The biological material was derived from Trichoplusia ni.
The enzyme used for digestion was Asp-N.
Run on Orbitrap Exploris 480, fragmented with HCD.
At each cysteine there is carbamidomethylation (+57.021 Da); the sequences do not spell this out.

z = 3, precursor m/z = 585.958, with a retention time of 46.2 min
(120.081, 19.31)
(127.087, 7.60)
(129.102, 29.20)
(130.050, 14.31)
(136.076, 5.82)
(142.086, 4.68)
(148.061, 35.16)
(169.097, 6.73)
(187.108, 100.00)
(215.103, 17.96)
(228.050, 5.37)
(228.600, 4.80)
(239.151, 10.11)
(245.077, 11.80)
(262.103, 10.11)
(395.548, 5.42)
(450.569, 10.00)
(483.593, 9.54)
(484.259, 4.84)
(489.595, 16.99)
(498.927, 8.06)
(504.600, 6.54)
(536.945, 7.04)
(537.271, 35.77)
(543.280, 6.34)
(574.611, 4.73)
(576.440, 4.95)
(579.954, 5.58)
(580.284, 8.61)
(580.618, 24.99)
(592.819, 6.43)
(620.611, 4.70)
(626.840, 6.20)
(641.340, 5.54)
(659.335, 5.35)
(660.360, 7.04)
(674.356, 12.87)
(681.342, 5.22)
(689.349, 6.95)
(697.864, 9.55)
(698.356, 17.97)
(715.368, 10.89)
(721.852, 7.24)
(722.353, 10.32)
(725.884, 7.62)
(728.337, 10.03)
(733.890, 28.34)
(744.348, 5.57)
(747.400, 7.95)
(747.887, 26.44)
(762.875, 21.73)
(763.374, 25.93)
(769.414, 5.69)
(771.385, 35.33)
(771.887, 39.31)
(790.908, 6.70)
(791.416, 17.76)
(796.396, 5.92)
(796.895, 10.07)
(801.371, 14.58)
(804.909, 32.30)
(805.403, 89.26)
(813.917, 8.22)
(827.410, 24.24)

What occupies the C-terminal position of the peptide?
Glutamate, i.e. E.

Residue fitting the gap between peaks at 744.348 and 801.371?
A residue mass of 57.021, that of glycine (G), matches the observed gap of 57.023.

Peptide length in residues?
15 residues.

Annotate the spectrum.
120.081  immonium F
130.050  y1-H2O
136.076  immonium Y
148.061  y1
187.108  a2
215.103  b2
245.077  y2-NH3
262.103  y2
579.954  prec-H2O+++
580.284  prec-NH3+++
592.819  b11++
674.356  b12++
721.852  y12++
722.353  y12++ isotope
728.337  y5
744.348  b7
747.887  b13++
762.875  y13-NH3++
763.374  y13-NH3++ isotope
771.385  y13++
771.887  y13++ isotope
796.396  b14-NH3++
796.895  b14-NH3++ isotope
801.371  b8
804.909  b14++
827.410  y6

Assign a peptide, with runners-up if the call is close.
DVVRCGGGKVRYFNE (very strong, 99%)

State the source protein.
Uncharacterized protein LOC113496765 (LOC113496765, A0A7E5VU75), residues 1153 to 1167; it is shared, with other genes numbering 1.